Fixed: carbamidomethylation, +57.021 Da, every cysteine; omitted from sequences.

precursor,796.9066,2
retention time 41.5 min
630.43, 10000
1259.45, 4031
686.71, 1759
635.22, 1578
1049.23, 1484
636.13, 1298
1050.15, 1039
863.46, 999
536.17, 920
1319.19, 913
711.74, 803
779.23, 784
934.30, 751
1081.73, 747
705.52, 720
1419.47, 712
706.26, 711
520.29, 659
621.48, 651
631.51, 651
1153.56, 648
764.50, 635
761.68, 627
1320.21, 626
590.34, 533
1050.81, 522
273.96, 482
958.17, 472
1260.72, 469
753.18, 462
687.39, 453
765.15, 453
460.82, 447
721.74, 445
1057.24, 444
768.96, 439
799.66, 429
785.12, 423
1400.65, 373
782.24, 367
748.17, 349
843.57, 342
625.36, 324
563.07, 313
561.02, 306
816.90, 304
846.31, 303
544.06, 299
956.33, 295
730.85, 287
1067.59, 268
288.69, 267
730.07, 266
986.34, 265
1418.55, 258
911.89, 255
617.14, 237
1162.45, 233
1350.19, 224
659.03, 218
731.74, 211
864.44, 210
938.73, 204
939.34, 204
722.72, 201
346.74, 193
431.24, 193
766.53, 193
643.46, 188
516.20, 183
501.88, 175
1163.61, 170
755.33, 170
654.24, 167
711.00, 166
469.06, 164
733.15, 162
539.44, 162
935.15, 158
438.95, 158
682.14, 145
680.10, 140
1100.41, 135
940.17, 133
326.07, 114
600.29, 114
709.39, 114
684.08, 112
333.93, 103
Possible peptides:
1) YGLPIDADIVM[Oxidation]DVR, probability 99%
Modified residues: oxidation on M11 | Chemical formula: C70H113N17O23S | Theoretical neutral mass: 1591.7916 Da | Protein: UPF0042 nucleotide-binding protein (C8U37_106123, A0A2T5IME8) | Residues: 178-191 | Neutral mass: 1591.799 Da
Matched peaks: 273.96 -> y2, 536.17 -> y4, 635.22 -> y5, 748.17 -> y6, 863.46 -> y7, 934.30 -> y8, 1049.23 -> y9, 1162.45 -> y10, 1259.45 -> y11, 630.43 -> y11²⁺, 686.71 -> y12²⁺, 544.06 -> b5, 1319.19 -> b12, 1418.55 -> b13, 617.14 -> y5-H2O, 846.31 -> y7-NH3, 1400.65 -> b13-H2O, 864.44 -> y7 isotope, 935.15 -> y8 isotope, 1050.15 -> y9 isotope, 1163.61 -> y10 isotope, 1320.21 -> b12 isotope

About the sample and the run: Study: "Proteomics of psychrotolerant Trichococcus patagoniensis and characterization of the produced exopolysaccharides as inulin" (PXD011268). Sample species: Trichococcus patagoniensis. Recorded for this sample: strain: DSM 18806T; material: cells; treatment: growth at 30 °C; extract: French press lysate, in-gel tryptic digest; fraction: gel slice c. Proteins were cut into peptides with trypsin. The mass spectrometer used was LTQ Orbitrap, with CID as the fragmentation method. Fragments were measured at unit resolution, so match them within 0.5 m/z.